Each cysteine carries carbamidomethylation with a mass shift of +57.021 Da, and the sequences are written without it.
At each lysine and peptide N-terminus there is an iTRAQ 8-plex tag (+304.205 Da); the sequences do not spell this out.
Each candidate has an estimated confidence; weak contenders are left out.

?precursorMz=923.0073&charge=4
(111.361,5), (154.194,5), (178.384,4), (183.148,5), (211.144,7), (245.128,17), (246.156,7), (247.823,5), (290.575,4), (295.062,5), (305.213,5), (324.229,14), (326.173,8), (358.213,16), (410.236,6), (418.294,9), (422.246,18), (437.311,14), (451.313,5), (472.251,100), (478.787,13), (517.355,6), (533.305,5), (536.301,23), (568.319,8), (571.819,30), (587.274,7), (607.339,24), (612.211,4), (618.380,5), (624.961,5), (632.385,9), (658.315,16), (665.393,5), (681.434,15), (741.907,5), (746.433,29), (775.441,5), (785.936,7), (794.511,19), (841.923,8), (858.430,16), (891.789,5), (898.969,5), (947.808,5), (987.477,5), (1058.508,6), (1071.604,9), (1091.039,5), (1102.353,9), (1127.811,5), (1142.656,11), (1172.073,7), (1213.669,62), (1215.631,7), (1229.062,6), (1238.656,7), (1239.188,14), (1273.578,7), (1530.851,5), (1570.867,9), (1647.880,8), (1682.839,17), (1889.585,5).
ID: LVDNPLDAAPFLPLLLPALQTNAESIADPEAR
How sure: high
Theoretical neutral mass: 3688.0030 Da | Mass error: -0.8 ppm | Taxon: Phaeodactylum tricornutum | Neutral mass: 3688.000 Da
Peak labels: 183.15 [int. PL-CO]; 211.14 [int. PL]; 245.13 [int. PF]; 246.16 [y2]; 305.21 [intact tag]; 324.23 [int. LPL]; 326.17 [int. PLD]; 358.21 [int. PFL]; 410.24 [int. PALQ]; 418.29 [b1]; 437.31 [int. LPLL]; 472.25 [y4]; 517.36 [b2]; 587.27 [y5]; 632.39 [b3]; 658.32 [y6]; 681.43 [int. PFLPLL]; 746.43 [b4]; 841.92 [y16++]; 858.43 [y8]; 987.48 [y9]; 1058.51 [y10]; 1071.60 [b7]; 1142.66 [b8]; 1213.67 [b9]; 1238.66 [y23++]; 1273.58 [y12]; 1570.87 [b12]; 1682.84 [y16]

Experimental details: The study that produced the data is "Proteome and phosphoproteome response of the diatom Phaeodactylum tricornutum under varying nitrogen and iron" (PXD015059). This one is from Phaeodactylum tricornutum. enzyme=trypsin. Data acquired on LTQ Orbitrap Velos.